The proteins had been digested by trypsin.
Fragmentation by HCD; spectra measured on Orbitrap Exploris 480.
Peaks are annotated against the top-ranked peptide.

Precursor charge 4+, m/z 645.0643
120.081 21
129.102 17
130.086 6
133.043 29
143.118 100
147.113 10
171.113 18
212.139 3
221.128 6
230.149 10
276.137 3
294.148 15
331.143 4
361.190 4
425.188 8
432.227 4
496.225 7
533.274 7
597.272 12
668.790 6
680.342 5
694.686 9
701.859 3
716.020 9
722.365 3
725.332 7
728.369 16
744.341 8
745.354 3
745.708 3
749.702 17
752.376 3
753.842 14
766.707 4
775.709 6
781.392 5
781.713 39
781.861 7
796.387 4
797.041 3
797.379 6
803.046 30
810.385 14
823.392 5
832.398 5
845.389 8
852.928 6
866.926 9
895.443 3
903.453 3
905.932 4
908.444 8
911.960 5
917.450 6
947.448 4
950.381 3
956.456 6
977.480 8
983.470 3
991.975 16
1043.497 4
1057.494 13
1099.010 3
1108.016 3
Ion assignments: 120.081: imm(F), 129.102: y1-H2O, 130.086: y1-NH3, 133.043: imm(C(cam)), 143.118: a2, 147.113: y1, 171.113: b2, 230.149: y2-CH4SO, 276.137: y2-H2O, 294.148: y2, 331.143: b3, 361.190: y3-CH4SO, 425.188: y3, 432.227: y4-CH4SO, 496.225: y4, 533.274: y5-CH4SO, 597.272: y5, 680.342: y6-CH4SO, 716.020: y18+++, 744.341: y6, 749.702: y19+++, 753.842: b13++, 781.392: y7-CH4SO, 803.046: y20+++, 810.385: b14++, 845.389: y7, 866.926: b15++, 908.444: b16-H2O++, 917.450: b16++
ID: GLC(+57.02)TGC(+57.02)SRLDRTEIITFTAMM(+15.99)K (probable)
Modifications: carbamidomethylation on C3, carbamidomethylation on C6 and oxidation on M21
Calculated monoisotopic mass: 2576.2219 Da
Precursor mass error: +2.4 ppm
Explained intensity: 64%